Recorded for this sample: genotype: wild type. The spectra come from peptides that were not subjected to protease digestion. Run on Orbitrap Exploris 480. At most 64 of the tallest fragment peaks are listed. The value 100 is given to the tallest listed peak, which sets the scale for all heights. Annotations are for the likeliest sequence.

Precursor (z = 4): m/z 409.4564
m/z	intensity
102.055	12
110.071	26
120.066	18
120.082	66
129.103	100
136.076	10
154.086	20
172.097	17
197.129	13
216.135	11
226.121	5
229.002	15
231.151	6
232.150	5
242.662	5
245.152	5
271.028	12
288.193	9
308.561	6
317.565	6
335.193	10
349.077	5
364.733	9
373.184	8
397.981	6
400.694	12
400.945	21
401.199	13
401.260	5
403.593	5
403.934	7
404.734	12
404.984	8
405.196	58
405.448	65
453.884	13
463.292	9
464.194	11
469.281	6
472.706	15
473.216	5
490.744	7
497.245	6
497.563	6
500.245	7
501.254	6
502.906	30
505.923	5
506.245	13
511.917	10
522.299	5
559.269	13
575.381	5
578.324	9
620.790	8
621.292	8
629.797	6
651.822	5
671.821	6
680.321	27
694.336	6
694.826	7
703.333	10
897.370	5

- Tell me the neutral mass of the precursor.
  A neutral mass of 1633.796 Da follows from (m/z − 1.00728) × 4.

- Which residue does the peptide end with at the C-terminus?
  Threonine (T).

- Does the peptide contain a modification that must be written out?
  Yes, it bears carbamidomethylation on C7.

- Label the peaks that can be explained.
  - 120.066: y1 +T
- 335.193: y3 +SK
- 463.292: y4 +K
- 232.150: y4^2
- 578.324: y5 +D
- 490.744: y8^2 +C(cam)EI
- 559.269: y9^2 +H
- 373.184: y9^3
- 651.822: y11^2 +GQ
- 680.321: y12^2 +G
- 453.884: y12^3
- 502.906: y13^3 +F
- 472.706: b8^2
- 694.336: b12^2
- 505.923: b13^3 +K
- 102.055: y1-H2O
- 671.821: y12-NH3^2
- 501.254: b5-NH3
- 464.194: b8-NH3^2
- 405.196: prec-NH3^4
- 216.135: internal-KS
- 110.071: Imm-H
- 120.082: Imm-F
- 405.448: prec-NH3^4+i

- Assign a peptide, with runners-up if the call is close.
  1. KFGGQHC(cam)EIDKSKT | near certain

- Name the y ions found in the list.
  y1, y3, y4, y5, y8, y9, y11, y12 and y13.

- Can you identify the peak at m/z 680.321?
  Ion y12^2 is the peak at m/z 680.321: the last 12 residues (GGQHCEIDKSKT), charge 2+.

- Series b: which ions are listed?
  b8, b12 and b13.

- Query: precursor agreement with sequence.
  Expected m/z 409.4543; deviation +5.0 ppm.